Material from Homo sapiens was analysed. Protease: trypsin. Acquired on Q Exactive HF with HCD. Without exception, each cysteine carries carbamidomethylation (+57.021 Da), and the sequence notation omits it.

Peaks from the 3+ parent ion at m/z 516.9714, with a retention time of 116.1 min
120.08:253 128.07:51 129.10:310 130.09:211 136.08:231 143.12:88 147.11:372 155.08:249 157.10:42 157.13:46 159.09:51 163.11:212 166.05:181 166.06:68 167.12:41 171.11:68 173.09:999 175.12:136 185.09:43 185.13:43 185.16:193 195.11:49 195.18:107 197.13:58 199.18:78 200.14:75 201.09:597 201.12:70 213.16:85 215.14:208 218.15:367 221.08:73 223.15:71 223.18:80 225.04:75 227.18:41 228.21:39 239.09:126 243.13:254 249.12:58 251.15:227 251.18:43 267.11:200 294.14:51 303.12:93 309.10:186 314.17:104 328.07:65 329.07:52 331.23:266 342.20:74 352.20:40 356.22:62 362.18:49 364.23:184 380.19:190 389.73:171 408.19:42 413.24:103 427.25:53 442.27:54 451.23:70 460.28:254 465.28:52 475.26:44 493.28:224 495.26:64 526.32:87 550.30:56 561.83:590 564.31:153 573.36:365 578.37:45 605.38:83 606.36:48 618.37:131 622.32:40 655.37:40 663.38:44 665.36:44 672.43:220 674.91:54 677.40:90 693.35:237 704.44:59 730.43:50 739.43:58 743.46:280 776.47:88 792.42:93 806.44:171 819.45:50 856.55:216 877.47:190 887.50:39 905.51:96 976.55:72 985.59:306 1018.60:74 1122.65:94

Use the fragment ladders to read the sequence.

Precursor record: m/z 516.9714 | charge 3+ | neutral mass 1547.892 Da.

From a start of water plus a proton (19.018), the y ions read from the C-terminal end:
y1 147.11: +128.09 = K
y2 218.15: +71.04 = A
y3 331.23: +113.08 = L/I
y4 460.28: +129.05 = E
y5 573.36: +113.08 = L/I
y6 672.43: +99.07 = V
y7 743.46: +71.03 = A
y8 856.55: +113.09 = L/I
y9 985.59: +129.04 = E
y10 1122.65: +137.06 = H
Subtracting the last y ion from MH+: 426.25 = a stretch that the mass alone does not identify

Start at 1.007 (a proton) and follow the b series from the N-terminus:
b2 201.09: +200.08 = possibly A + E (order not shown)
b3 314.17: +113.08 = L/I
b4 427.25: +113.08 = L/I
b5 564.31: +137.06 = H
b6 693.35: +129.04 = E
b7 806.44: +113.09 = L/I
b8 877.47: +71.03 = A
b9 976.55: +99.08 = V

These singly charged ions give only part of the sequence: {200.08}LLHELAVLELAK. Read L as L or I.

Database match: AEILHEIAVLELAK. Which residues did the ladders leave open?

AE weighs 200.080, for the gap of 200.08.
Its calculated mass is 1547.892 Da, and the precursor gives 1547.892.

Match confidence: near certain
What each peak is: y1 at 147.11, y2 at 218.15, y3 at 331.23, y4 at 460.28, y5 at 573.36, y6 at 672.43, y7 at 743.46, y8 at 856.55, y9 at 985.59, y10 at 1122.65, y10++ at 561.83, y11++ at 618.37, y12++ at 674.91, y13++ at 739.43, b2 at 201.09, b3 at 314.17, b4 at 427.25, b5 at 564.31, b6 at 693.35, b7 at 806.44, b8 at 877.47, b9 at 976.55, y1-H2O at 129.10, y1-NH3 at 130.09, y2-H2O at 200.14, y2-NH3 at 201.12, y4-H2O at 442.27, y13-H2O++ at 730.43, a2 at 173.09, a6 at 665.36, int(AV-CO) at 143.12, int(IA-CO) at 157.13, int(AV) at 171.11, int(IA) at 185.13, int(VL-CO) at 185.16, int(IL-CO) at 199.18, int(VL) at 213.16, int(EI-CO) at 215.14, int(LH-CO) at 223.15, int(IL) at 227.18, int(EI) at 243.13, int(LH) at 251.15, int(HE) at 267.11, int(VLE) at 342.20, int(EIL) at 356.22, int(LHE-H2O) at 362.18, int(ILH) at 364.23, int(LHE) at 380.19, int(EIAV) at 413.24, int(HEIA) at 451.23, int(EILH) at 493.28